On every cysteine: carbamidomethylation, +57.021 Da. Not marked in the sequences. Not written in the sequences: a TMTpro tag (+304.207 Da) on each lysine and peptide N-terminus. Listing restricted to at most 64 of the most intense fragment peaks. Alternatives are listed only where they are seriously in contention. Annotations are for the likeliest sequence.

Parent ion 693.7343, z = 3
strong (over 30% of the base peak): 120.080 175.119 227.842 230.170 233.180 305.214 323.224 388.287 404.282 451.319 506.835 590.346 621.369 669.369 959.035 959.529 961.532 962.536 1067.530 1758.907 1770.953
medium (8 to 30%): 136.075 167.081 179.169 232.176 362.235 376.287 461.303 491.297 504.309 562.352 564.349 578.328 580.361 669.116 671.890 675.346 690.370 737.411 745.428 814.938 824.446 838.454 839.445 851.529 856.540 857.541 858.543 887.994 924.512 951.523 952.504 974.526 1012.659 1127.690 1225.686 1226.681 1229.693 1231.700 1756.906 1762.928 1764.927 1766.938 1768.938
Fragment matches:
  451.319 y1 +K
  580.361 y2 +E
  1012.659 y3 +K
  506.835 y3++
  1127.690 y4 +N(+0.98)
  564.349 y4++
  671.890 y7++ +SGA
  745.428 y8++ +F
  838.454 y10++ +GE
  404.282 b1 +V
  461.303 b2 +G
  590.346 b3 +E
  737.411 b4 +F
  824.446 b5 +S
  952.504 b7 +GA
  1067.530 b8 +N(+0.98)
  814.938 b10++ +KE
  376.287 a1
  562.352 a3
  924.512 a7
  120.080 imm(F)
  305.214 intact tag
Interpretation: VGEFSGAN(+0.98)KEK (confidence 0.99)
PTMs: deamidation on N8; Calculated mass: 2078.1830 Da; Backbone bonds with an ion: 9 of 10; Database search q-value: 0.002; Taxon: Homo sapiens; Neutral mass: 2078.181 Da; Stretches of unproven order: G6-A7

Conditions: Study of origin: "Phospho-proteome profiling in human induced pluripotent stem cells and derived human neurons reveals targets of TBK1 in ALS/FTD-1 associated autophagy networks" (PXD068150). organism=Homo sapiens. The digesting enzyme was trypsin. The technique used to fragment the peptides was HCD.